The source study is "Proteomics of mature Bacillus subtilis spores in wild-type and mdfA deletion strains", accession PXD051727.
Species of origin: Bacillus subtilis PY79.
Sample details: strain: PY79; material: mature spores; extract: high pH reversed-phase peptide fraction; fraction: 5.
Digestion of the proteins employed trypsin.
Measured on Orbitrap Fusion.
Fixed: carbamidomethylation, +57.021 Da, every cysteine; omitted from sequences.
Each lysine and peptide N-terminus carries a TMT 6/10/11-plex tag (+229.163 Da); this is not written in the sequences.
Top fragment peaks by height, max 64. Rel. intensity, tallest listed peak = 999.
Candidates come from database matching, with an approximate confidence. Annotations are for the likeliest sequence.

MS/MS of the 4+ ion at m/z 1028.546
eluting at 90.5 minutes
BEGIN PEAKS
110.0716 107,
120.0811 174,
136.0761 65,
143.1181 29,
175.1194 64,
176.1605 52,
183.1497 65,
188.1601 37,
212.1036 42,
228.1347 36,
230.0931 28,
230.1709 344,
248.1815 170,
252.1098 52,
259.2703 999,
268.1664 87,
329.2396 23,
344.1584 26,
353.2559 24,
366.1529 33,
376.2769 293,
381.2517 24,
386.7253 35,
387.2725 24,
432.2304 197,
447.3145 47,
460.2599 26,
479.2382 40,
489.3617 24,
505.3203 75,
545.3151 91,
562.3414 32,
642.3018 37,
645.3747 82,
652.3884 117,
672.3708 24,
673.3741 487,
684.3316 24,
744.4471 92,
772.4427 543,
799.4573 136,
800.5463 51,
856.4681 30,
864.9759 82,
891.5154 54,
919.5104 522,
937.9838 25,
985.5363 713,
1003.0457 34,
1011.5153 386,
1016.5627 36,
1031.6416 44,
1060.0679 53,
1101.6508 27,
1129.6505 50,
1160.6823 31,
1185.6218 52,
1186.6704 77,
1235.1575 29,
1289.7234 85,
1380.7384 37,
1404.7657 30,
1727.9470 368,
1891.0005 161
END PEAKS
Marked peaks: y1+ +R (175.1194), y3+ +LV (387.2725), y7+ (1031.6416), y8+ +E (1160.6823), y9+ +E (1289.7234), y9++ (645.3747), y10+ +N(+0.98) (1404.7657), y13++ +PNL (864.9759), y15++ +LY (1003.0457), y16++ +N (1060.0679), y19++ +GGH (1185.6218), y20++ +V (1235.1575), b2+ +SD (432.2304), b3+ +L (545.3151), b4+ +Q (673.3741), b5+ +V (772.4427), b6+ +F (919.5104), b7+ +P (1016.5627), b8+ +I (1129.6505), b9+ +G (1186.6704), y14-NH3++ (937.9838), a5+ (744.4471), a6+ (891.5154), a8+ (1101.6508), internal-GLG (228.1347), internal-GGH (252.1098), internal-PIG (268.1664), internal-GTNA (344.1584), internal-GGHN (366.1529), internal-PIGL (381.2517), imm H (110.0716), imm F (120.0811), imm Y (136.0761), intact tag (230.1709)
Peptide candidates:
1) SDLQVFPIGLGTNAVGGHNLYPNLN(+0.98)EETGKELVR, 85%
2) SDLQVFPIGLGTNAVGGHN(+0.98)LYPNLNEETGKELVR, 10%
The doubt is over which residue is modified.
Molecular formula: C177[13C]8H294N46[15N]2O57; Calculated mass: 4110.1792 Da; Bonds covered: 19 of 33; Source protein: Aldo-keto reductase IolS (iolS, P46336); Taxon: Bacillus subtilis; Precursor neutral mass: 4110.155 Da